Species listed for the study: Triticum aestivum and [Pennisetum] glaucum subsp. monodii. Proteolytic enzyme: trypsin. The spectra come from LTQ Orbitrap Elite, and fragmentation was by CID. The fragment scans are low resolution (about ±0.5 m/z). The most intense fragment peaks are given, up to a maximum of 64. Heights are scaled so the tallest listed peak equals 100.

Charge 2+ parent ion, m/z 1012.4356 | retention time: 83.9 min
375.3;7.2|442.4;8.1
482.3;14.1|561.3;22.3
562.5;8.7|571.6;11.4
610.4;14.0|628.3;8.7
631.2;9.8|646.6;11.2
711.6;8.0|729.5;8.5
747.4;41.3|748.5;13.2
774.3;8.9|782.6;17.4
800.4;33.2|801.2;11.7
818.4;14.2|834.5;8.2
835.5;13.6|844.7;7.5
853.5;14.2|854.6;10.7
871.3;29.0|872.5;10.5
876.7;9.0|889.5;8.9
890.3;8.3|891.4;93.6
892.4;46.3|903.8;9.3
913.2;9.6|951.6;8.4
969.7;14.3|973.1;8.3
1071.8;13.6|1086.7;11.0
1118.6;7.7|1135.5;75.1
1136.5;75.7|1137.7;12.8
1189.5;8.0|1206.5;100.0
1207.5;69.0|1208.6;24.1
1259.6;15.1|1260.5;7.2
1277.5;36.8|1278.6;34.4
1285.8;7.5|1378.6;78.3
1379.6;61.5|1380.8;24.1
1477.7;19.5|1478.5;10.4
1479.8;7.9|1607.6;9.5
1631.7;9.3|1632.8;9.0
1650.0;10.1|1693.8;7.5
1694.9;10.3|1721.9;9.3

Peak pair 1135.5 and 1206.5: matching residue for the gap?
That is a gap of 71.0, so it matches alanine (A) (residue mass 71.0).

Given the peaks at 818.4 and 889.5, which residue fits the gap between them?
The spacing comes out at 71.1. That corresponds to alanine (A), residue mass 71.0.

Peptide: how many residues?
Length: 19 residues.

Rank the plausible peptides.
  GGSESEVTAAEDGSWWAER (very high)

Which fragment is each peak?
  375.3 y3
  561.3 y4
  562.5 y4 iso1
  628.3 b7-H2O
  747.4 y5 or b8
  800.4 b9-H2O
  818.4 b9
  834.5 y6
  871.3 b10-H2O
  889.5 b10
  891.4 y7
  892.4 y7 iso1
  1118.6 y9-NH3
  1135.5 y9
  1189.5 y10-NH3
  1206.5 y10
  1207.5 y10 iso1
  1259.6 b14-H2O or y11-H2O
  1277.5 y11 or b14
  1378.6 y12
  1379.6 y12 iso1
  1477.7 y13
  1478.5 y13 iso1
  1631.7 b16-H2O
  1632.8 b16-H2O iso1
  1693.8 y15

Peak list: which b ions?
b9 and b10.

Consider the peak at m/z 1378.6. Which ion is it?
m/z 1378.6 is y12: the last 12 residues (TAAEDGSWWAER), charge 1+.

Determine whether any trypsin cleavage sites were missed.
Missed cleavages: none.

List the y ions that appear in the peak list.
y3, y4, y6, y7, y9, y10, y12, y13 and y15.